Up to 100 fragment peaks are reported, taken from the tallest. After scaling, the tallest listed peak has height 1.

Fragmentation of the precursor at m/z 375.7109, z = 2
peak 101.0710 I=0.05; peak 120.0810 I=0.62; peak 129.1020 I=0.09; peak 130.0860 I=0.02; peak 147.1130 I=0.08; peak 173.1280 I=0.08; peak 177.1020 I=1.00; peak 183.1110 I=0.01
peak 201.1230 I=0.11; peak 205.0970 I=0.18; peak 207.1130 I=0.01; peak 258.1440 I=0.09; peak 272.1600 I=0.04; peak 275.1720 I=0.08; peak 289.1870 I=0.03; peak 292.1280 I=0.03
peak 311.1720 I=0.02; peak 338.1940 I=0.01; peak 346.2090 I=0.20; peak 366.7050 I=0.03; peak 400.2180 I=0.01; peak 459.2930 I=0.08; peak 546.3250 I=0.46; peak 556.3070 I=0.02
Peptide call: FGSLAKQ - strong
PTMs: none | Elemental formula: C34H55N9O10 | Precursor error: +0.1 ppm | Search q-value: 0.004 | Species: Mus musculus
Marked peaks: 101.0710 (imm Q), 120.0810 (imm F), 173.1280 (SL-CO internal), 177.1020 (a2), 183.1110 (SL-H2O internal), 201.1230 (SL internal), 205.0970 (b2), 258.1440 (y2-NH3), 272.1600 (SLA internal), 275.1720 (y2), 292.1280 (b3), 346.2090 (y3), 366.7050 (parent-H2O^2), 459.2930 (y4), 546.3250 (y5)

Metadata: The sample comes from Mus musculus. Sample details: material: brain. The peptides result from digestion with trypsin. What were the spectra measured on? Q Exactive.